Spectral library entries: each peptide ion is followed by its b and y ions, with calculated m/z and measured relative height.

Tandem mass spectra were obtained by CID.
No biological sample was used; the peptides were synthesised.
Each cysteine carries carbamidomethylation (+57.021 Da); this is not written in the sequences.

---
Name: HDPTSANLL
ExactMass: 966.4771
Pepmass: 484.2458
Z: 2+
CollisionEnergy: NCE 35
mz_array: [836.3897, 723.3057, 609.2627, 538.2256, 451.1936, 418.6985, 362.1565, 359.2289, 245.1860]
intensity_array: [10, 19, 4, 2, 2, 100, 8, 2, 3]
ion: ["b8", "b7", "b6", "b5", "b4", "b8++", "b7++", "y3", "y2"]

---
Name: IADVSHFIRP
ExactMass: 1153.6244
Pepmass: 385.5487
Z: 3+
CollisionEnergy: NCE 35
mz_array: [532.3242, 521.2775, 520.2878, 486.2558, 485.7589, 428.2454, 378.7112, 335.1952, 312.1610, 300.1554, 272.1717, 185.1284, 116.0706]
intensity_array: [3, 98, 8, 36, 100, 8, 7, 2, 2, 4, 4, 13, 2]
ion: ["y4", "y9++", "b9++", "b5", "y8++", "y7++", "y6++", "y5++", "b6++", "b3", "y2", "b2", "y1"]

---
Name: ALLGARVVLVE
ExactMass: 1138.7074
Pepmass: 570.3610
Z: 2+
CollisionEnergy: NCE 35
mz_array: [992.6615, 955.5935, 893.5931, 842.5094, 785.4880, 780.5090, 714.4509, 681.4406, 582.3722, 558.3497, 534.8424, 496.8344, 478.3004, 459.2813, 447.3002, 426.2711, 421.7584, 390.7581, 360.2129, 357.7291, 355.2340, 298.2125, 247.1288, 185.1284]
intensity_array: [32, 5, 53, 8, 3, 51, 3, 7, 4, 10, 4, 100, 10, 5, 43, 5, 1, 5, 23, 1, 1, 3, 24, 6]
ion: ["b10", "y9", "b9", "y8", "y7", "b8", "y6", "b7", "b6", "y5", "y10++", "b10++", "y9++", "y4", "b9++", "b5", "y8++", "b8++", "y3", "y6++", "b4", "b3", "y2", "b2"]

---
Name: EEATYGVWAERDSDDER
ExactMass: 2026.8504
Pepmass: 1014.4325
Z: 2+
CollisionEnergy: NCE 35
mz_array: [1853.7461, 1724.7035, 1609.6765, 1407.6176, 1292.5906, 1278.5345, 1007.4469, 949.9112, 892.3755, 885.3899, 849.8713, 799.3475, 736.2744, 717.8159, 639.7709, 621.2474, 419.1885, 304.1616]
intensity_array: [8, 100, 40, 46, 5, 3, 3, 35, 11, 60, 5, 5, 6, 2, 2, 40, 26, 48]
ion: ["b16", "b15", "b14", "b12", "b11", "y10", "b9", "y16++", "y7", "y15++", "y14++", "y13++", "y6", "y12++", "y10++", "y5", "y3", "y2"]

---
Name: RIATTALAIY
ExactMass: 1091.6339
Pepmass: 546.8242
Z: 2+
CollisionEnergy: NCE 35
mz_array: [911.5673, 798.4832, 727.4461, 456.2873, 442.2773, 399.7452, 366.2024, 364.2267, 295.1652, 182.0812]
intensity_array: [9, 25, 4, 100, 4, 22, 2, 2, 5, 3]
ion: ["b9", "b8", "b7", "b9++", "b4", "b8++", "y3", "b7++", "y2", "y1"]

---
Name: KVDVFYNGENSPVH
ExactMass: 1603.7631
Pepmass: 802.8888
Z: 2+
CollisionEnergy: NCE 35
mz_array: [1476.6754, 1449.7009, 1377.6069, 1350.6324, 1262.5801, 1253.5797, 1166.5476, 1163.5116, 1052.5048, 1016.4432, 923.4622, 866.4407, 853.3799, 752.3978, 739.3369, 738.8413, 725.3541, 682.3155, 675.8199, 627.2935, 589.3344, 582.2595, 553.2729, 526.7560, 442.2660, 439.2299, 433.7240, 352.1979, 343.1976, 255.1452, 228.1707]
intensity_array: [19, 85, 44, 3, 36, 31, 16, 100, 17, 94, 4, 14, 61, 32, 49, 4, 5, 8, 2, 3, 21, 2, 19, 1, 16, 12, 2, 25, 14, 2, 1]
ion: ["y13", "b13", "y12", "b12", "y11", "b11", "b10", "y10", "b9", "y9", "b8", "b7", "y8", "b6", "y7", "y13++", "b13++", "y6", "b12++", "b11++", "b5", "y10++", "y5", "b9++", "b4", "y4", "b7++", "y3", "b3", "y2", "b2"]

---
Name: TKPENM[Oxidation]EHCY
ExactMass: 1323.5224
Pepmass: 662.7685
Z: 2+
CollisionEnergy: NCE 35
mz_array: [1095.3870, 998.3342, 983.4251, 869.2916, 846.3662, 755.2487, 717.3236, 612.2446, 608.2133, 572.2315, 570.2882, 548.1971, 499.6707, 492.2162, 479.1707, 456.2453, 342.1118, 230.1499]
intensity_array: [100, 2, 11, 6, 3, 2, 2, 2, 9, 28, 3, 53, 2, 2, 6, 2, 5, 10]
ion: ["y8", "y7", "b8", "y6", "b7", "y5", "b6", "y9++", "y4", "b9++", "b5", "y8++", "y7++", "b8++", "y3", "b4", "y2", "b2"]

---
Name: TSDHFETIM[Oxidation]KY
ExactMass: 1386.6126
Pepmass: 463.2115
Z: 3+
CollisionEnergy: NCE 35
mz_array: [1078.4509, 947.4543, 931.4156, 818.3315, 800.3859, 717.2839, 671.3433, 643.7897, 603.7766, 600.2737, 588.2413, 570.2956, 542.7603, 539.7291, 474.2308, 457.2115, 441.1729, 409.6694, 400.6966, 359.1456, 336.1753, 310.1761, 294.6243, 285.6514, 229.1094, 189.0870, 182.0812]
intensity_array: [3, 3, 2, 12, 10, 13, 35, 68, 12, 100, 7, 23, 8, 2, 7, 30, 10, 17, 15, 23, 23, 7, 3, 13, 2, 15, 13]
ion: ["b9", "y7", "b8", "b7", "y6", "b6", "y5", "y10++", "b10++", "y9++", "b5", "y4", "y8++", "b9++", "y7++", "y3", "b4", "b7++", "y6++", "b6++", "y5++", "y2", "b5++", "y4++", "y3++", "b2", "y1"]

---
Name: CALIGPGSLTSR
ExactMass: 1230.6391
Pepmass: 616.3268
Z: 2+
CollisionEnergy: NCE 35
mz_array: [1000.5786, 970.5026, 887.4945, 869.4550, 774.4105, 756.3709, 717.3890, 669.3389, 563.3148, 536.3115, 515.2646, 500.7929, 476.2827, 458.2432, 444.2509, 387.7089, 363.1987, 345.1591, 262.1510, 232.0750]
intensity_array: [11, 2, 32, 2, 100, 2, 33, 1, 4, 1, 15, 4, 2, 27, 1, 2, 3, 59, 2, 6]
ion: ["y10", "b10", "y9", "b9", "y8", "b8", "y7", "b7", "y5", "y11++", "b5", "y10++", "y4", "b4", "y9++", "y8++", "y3", "b3", "y2", "b2"]

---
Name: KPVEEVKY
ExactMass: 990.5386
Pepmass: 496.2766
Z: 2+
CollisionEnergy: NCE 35
mz_array: [863.4509, 810.4720, 766.3981, 682.3770, 667.3297, 583.3086, 538.2871, 454.2660, 432.2291, 409.2445, 405.7396, 383.7027, 341.6921, 325.2234, 310.1761, 292.1579, 226.1550, 182.0812]
intensity_array: [41, 47, 10, 100, 8, 39, 5, 5, 19, 33, 20, 3, 3, 4, 17, 4, 6, 29]
ion: ["y7", "b7", "y6", "b6", "y5", "b5", "y4", "b4", "y7++", "y3", "b7++", "y6++", "b6++", "b3", "y2", "b5++", "b2", "y1"]

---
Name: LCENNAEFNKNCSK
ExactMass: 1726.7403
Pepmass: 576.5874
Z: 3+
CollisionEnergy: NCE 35
mz_array: [807.8354, 727.8201, 663.2988, 606.2773, 549.2559, 513.7373, 508.2184, 449.2160, 403.1646, 274.1220]
intensity_array: [41, 100, 13, 2, 1, 1, 1, 3, 1, 7]
ion: ["y13++", "y12++", "y11++", "y10++", "y9++", "y8++", "y4", "y7++", "b3", "b2"]

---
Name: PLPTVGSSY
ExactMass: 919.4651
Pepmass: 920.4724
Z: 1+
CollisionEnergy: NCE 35
mz_array: [823.4196, 739.3985, 710.3356, 652.3665, 565.3344, 512.2351, 508.3130, 409.2445]
intensity_array: [2, 9, 100, 6, 4, 6, 7, 4]
ion: ["y8", "b8", "y7", "b7", "b6", "y5", "b5", "b4"]

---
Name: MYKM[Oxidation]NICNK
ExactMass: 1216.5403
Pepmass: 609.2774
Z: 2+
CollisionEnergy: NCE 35
mz_array: [1086.5071, 1071.4420, 957.3991, 923.4437, 797.3685, 795.3488, 684.2844, 648.3134, 570.2415, 543.7571, 536.2247, 534.2704, 479.2032, 462.2255, 423.2061, 421.1864, 295.1111, 267.6389, 261.1557]
intensity_array: [7, 16, 11, 38, 33, 60, 7, 24, 27, 56, 13, 16, 7, 100, 16, 36, 7, 4, 9]
ion: ["y8", "b8", "b7", "y7", "b6", "y6", "b5", "y5", "b4", "y8++", "b8++", "y4", "b7++", "y7++", "b3", "y3", "b2", "y4++", "y2"]